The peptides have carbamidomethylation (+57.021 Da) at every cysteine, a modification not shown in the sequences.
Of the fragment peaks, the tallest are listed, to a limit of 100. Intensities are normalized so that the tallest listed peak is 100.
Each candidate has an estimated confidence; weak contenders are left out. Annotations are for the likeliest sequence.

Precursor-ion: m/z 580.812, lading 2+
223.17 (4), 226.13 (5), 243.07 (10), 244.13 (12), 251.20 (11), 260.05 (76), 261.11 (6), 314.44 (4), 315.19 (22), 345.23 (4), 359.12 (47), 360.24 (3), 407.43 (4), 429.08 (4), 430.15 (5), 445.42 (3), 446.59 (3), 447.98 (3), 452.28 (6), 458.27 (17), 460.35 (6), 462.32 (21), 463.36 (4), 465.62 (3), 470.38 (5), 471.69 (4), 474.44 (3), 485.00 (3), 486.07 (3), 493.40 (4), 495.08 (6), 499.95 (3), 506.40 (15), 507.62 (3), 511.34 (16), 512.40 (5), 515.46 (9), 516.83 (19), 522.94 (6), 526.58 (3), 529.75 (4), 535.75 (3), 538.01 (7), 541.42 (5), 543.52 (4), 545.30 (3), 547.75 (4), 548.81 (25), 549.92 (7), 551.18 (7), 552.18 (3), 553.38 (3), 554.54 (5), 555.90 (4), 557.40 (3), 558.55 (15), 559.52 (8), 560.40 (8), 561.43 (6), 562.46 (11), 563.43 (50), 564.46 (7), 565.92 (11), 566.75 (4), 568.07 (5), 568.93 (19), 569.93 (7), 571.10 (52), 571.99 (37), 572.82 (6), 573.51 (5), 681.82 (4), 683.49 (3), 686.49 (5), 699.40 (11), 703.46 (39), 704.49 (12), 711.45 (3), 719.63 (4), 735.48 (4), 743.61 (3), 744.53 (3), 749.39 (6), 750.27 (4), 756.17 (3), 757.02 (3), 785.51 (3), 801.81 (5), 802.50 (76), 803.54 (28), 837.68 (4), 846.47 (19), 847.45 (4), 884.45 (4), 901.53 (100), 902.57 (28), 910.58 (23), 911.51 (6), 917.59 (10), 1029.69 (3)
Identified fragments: 244.13 [y2], 315.19 [y3], 462.32 [y4], 703.46 [y6], 802.50 [y7], 901.53 [y8], 1029.69 [y9], 515.46 [y9(2+)], 260.05 [b2], 359.12 [b3], 458.27 [b4], 699.40 [b6], 846.47 [b7], 917.59 [b8], 226.13 [y2-H2O], 243.07 [b2-NH3], 360.24 [b3 M+1], 463.36 [y4 M+1], 704.49 [y6 M+1], 803.54 [y7 M+1], 847.45 [b7 M+1], 902.57 [y8 M+1]
Plausible peptides:
#1 MQVVQIM(ox)APK 99%
Chemical formula: C50H89N13O14S2; Theoretical neutral mass: 1159.6093 Da; Protein match: Ubiquitin-like domain-containing protein (Tb03.48O8.680, Q582T9); Residues: 98-107; Species: Trypanosoma brucei; Precursor neutral mass: 1159.609 Da; Order taken from the database: Q5-I6, P9-K10

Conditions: Sample organism: Trypanosoma brucei brucei TREU927. The sample: strain: TREU927; material: affinity-purified mitoribosomal small subunit assembly intermediate. Cleavage enzyme: trypsin. Instrument = LTQ Orbitrap Elite. Fragment tolerance: 0.5 m/z.